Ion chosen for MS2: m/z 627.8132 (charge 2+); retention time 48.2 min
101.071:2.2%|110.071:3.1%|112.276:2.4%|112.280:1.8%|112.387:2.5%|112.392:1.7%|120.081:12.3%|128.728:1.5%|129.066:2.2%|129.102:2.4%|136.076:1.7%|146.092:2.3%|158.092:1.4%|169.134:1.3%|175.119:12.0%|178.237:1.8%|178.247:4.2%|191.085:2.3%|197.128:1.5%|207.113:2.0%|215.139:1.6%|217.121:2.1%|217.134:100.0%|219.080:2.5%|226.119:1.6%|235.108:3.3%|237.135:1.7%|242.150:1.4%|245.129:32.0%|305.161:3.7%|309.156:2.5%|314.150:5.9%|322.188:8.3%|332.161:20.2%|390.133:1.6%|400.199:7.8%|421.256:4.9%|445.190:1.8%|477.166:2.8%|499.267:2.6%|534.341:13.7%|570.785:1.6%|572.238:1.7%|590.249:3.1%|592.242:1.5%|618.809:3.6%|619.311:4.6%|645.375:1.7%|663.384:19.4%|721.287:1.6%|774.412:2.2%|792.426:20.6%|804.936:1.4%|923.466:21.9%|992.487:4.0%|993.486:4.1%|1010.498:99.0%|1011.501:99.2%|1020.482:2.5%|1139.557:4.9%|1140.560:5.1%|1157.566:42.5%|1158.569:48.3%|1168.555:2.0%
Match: PFSMEELVFR
Certainty: 99%
Other contenders: nothing close
Modifications: none
Chemical formula: C58H87N13O16S
Theoretical neutral mass: 1253.6114 Da
Explained intensity: 90%
Neutral mass: 1253.612 Da
Ion assignments: 217.134 is a2 | 1011.501 is y8 iso1 | 1010.498 is y8 | 1158.569 is y9 iso1 | 1157.566 is y9 | 245.129 is b2 | 923.466 is y7 | 792.426 is y6 | 332.161 is b3 | 663.384 is y5 | 534.341 is y4 | 120.081 is Imm-F | 175.119 is y1 | 322.188 is y2 | 314.150 is b3-H2O | 1140.560 is y9-H2O iso1 | 421.256 is y3 | 1139.557 is y9-H2O | 619.311 is parent-H2O++ iso1 | 993.486 is y8-H2O iso1 | 992.487 is y8-H2O | 305.161 is y2-NH3 | 618.809 is parent-H2O++ | 235.108 is int(FS) | 477.166 is int(SMEE) | 219.080 is int(SM) | 191.085 is int(SM-CO) | 774.412 is y6-H2O | 207.113 is int(FS-CO) | 445.190 is b4-H2O | 645.375 is y5-H2O | 390.133 is int(MEE) | 721.287 is b6 | 592.242 is b5 | 158.092 is y1-NH3

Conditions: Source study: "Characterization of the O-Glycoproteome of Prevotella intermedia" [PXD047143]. Species: Prevotella intermedia ATCC 25611 = DSM 20706. Digestion of the proteins employed trypsin. Fragmentation was carried out by HCD, with Orbitrap Fusion Lumos as the instrument.